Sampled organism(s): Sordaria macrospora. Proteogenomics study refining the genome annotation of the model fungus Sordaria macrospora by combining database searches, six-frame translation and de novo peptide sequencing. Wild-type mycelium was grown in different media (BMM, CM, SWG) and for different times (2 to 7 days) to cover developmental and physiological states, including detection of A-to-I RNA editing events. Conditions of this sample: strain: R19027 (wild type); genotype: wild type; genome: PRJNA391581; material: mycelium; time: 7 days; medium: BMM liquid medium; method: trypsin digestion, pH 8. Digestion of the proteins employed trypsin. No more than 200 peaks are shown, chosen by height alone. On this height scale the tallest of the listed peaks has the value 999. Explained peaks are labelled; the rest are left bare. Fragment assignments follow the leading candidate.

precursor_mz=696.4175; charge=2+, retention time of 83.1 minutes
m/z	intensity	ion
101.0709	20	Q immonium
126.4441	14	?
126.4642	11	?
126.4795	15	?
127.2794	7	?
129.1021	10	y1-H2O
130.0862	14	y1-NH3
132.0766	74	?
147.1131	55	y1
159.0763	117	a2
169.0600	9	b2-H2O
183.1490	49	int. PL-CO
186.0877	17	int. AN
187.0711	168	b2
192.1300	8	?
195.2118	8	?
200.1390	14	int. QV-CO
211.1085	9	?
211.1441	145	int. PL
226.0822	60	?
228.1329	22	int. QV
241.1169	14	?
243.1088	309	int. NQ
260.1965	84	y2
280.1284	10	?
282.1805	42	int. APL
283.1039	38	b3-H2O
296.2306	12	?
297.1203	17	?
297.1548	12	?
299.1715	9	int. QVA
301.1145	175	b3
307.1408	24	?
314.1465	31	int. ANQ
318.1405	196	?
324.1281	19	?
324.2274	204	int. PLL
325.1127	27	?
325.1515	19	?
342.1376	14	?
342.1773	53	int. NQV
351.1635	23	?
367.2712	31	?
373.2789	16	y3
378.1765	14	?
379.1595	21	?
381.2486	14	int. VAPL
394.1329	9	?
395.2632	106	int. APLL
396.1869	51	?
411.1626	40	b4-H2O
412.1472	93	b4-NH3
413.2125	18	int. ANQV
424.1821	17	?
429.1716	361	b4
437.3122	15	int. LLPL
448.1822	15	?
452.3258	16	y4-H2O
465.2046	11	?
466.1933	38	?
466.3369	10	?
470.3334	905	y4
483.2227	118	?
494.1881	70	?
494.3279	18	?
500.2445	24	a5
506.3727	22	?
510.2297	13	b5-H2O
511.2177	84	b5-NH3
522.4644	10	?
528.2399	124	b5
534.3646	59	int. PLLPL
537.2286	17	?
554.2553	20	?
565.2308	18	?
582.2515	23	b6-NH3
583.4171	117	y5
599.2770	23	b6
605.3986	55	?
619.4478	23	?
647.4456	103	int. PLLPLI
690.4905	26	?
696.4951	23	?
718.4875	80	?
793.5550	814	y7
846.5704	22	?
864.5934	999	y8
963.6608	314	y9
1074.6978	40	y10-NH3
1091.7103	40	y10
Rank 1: DANQVAPLLPLIK
Confidence in the match: 0.99
Chemical formula: C64H110N16O18; Calculated mass: 1390.8184 Da; Mass error: +1.5 ppm; Matched intensity: 82%; Cleavages seen: 10 of 12; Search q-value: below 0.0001; Taxon: Sordaria macrospora; Neutral mass: 1390.820 Da; Residues the ladder does not order: D1-A2, P7-L8